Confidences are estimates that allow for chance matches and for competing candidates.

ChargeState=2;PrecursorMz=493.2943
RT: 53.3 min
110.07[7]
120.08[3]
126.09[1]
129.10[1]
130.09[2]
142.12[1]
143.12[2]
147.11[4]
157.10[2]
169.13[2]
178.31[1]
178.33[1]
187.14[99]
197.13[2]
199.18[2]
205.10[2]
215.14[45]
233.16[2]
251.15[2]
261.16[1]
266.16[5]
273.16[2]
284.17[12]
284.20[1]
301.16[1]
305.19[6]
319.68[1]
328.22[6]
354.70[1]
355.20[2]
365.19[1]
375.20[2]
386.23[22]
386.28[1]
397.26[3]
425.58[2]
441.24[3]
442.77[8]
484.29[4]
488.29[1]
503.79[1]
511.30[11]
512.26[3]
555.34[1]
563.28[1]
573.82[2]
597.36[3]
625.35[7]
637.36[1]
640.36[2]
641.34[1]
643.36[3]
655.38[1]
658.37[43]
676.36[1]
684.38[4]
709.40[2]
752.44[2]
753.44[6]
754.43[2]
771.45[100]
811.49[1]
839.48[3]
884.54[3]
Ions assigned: 110.07 imm. H; 120.08 imm. F; 129.10 y1-H2O+; 130.09 y1-NH3+; 147.11 y1+; 187.14 a2+; 197.13 b2-H2O+; 215.14 b2+; 233.16 int. LF-CO; 251.15 int. LH; 261.16 int. LF; 266.16 y2-H2O+; 284.17 y2+; 328.22 b3+; 375.20 int. LFN; 386.23 y6++; 397.26 y3+; 442.77 y7++; 484.29 p-H2O++; 488.29 int. LLFN; 511.30 y4+; 512.26 int. FNLH; 641.34 y5-NH3+; 658.37 y5+; 754.43 y6-NH3+; 771.45 y6+; 811.49 a7+; 839.48 b7+; 884.54 y7+
Peptide: TLLFNLHK
Confidence in the match: high
Modifications: none; Formula: C47H76N12O11; Calculated mass: 984.5757 Da; Mass error: -1.6 ppm; Matched intensity: 84%; Cleavages seen: 7 of 7; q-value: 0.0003; Precursor neutral mass: 984.574 Da

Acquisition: Species in the dataset: Yarrowia lipolytica and Rhodotorula toruloides. Sample details: strain: IFO0880; material: cells; method: label-free data-dependent acquisition, Orbitrap Fusion Lumos. Enzymatic digestion was performed using trypsin. The technique used to fragment the peptides was HCD.